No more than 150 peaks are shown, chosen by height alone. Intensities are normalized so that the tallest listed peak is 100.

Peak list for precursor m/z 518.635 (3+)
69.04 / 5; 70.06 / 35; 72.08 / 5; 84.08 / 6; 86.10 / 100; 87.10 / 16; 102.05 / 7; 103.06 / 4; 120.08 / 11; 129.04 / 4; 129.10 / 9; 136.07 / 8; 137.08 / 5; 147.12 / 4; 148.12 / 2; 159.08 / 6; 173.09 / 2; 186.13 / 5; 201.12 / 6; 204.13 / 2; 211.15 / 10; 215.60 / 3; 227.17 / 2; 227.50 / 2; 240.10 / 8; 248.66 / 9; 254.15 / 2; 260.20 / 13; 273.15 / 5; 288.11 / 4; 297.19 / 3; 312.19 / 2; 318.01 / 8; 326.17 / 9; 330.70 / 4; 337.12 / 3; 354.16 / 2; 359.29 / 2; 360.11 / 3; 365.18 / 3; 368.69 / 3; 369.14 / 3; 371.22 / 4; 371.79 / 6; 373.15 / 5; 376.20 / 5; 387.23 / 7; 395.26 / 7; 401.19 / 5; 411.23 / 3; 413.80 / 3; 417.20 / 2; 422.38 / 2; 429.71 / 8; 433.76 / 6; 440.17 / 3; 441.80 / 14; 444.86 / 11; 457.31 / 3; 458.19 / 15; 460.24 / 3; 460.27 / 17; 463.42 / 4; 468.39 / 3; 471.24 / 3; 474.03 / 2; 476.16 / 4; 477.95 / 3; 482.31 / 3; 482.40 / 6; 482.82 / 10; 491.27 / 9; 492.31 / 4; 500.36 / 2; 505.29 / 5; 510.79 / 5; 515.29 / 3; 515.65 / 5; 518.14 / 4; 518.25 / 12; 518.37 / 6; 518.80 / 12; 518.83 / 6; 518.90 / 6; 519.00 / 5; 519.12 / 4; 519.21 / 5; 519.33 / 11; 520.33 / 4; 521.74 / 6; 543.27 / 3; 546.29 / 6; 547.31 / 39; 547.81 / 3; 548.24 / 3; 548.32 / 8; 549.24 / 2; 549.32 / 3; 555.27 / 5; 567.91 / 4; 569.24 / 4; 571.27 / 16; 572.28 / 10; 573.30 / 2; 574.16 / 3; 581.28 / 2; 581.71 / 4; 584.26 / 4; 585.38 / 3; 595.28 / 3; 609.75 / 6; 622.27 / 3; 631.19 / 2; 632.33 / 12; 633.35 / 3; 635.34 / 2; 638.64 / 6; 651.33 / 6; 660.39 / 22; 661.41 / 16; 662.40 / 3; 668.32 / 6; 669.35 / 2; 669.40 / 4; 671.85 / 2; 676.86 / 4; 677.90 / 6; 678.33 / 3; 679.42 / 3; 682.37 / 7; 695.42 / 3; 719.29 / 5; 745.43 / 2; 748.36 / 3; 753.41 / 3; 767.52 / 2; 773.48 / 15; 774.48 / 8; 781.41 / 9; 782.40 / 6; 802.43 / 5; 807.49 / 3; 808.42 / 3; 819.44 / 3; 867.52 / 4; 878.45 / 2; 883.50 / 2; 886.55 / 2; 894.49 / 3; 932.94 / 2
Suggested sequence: AEQELPLILSAELK [confident, 99%]
PTMs: none | Monoisotopic mass: 1552.8712 Da | Share of listed intensity explained: 38% | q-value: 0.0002 | Protein: VOC domain-containing protein (L484_015849, W9RDZ4) | Precursor neutral mass: 1552.883 Da | Order taken from the database: A1-E4, A11-E12, L13-K14
Interpreted peaks: 70.06 [immonium P] | 86.10 [immonium L/I] | 87.10 [immonium L/I isotope] | 129.10 [y1-H2O] | 173.09 [a2] | 260.20 [y2] | 330.70 [y6++] | 371.22 [y3-H2O] | 458.19 [b4] | 460.27 [y4] | 492.31 [y9++] | 547.31 [y5] | 548.32 [y5 isotope] | 549.32 [y5 2nd isotope] | 571.27 [b5] | 572.28 [b5 isotope] | 660.39 [y6] | 668.32 [b6] | 773.48 [y7] | 774.48 [y7 isotope] | 781.41 [b7] | 886.55 [y8] | 894.49 [b8]

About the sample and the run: The sample originates from Morus alba. Sample conditions: material: suspension culture cells; extract: total protein, phenol extraction, tryptic digest; time: 48 h. The proteins had been digested by trypsin. Acquired on 6550 iFunnel Q-TOF LC/MS with CID.